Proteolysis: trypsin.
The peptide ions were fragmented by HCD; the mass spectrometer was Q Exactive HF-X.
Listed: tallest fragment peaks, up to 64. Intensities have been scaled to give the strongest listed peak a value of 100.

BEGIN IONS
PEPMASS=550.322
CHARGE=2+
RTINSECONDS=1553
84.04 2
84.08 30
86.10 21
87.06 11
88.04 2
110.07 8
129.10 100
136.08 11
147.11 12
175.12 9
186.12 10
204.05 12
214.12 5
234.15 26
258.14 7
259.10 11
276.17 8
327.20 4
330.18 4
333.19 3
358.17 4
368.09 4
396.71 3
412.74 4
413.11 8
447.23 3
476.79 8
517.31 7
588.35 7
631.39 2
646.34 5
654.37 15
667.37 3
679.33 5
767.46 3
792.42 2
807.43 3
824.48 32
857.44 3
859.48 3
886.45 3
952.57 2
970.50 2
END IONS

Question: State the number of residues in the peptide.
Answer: The peptide is 9 residues long.

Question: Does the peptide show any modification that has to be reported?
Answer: Nope.

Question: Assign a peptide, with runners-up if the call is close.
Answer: FKGLHQITR
Conf.: secure

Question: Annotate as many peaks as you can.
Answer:
| m/z | ion |
|---|---|
| 84.04 | imm(Q-NH3) |
| 84.08 | imm(K-NH3) |
| 86.10 | imm(L/I) |
| 110.07 | imm(H) |
| 175.12 | y1+ |
| 276.17 | b2+ |
| 333.19 | b3+ |
| 412.74 | b7++ |
| 476.79 | y8++ |
| 517.31 | y4+ |
| 654.37 | y5+ |
| 767.46 | y6+ |
| 824.48 | b7+ |
| 952.57 | y8+ |

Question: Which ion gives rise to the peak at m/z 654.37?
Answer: The ion at m/z 654.37 is y5+, corresponding to the last 5 residues (HQITR), charge 1+.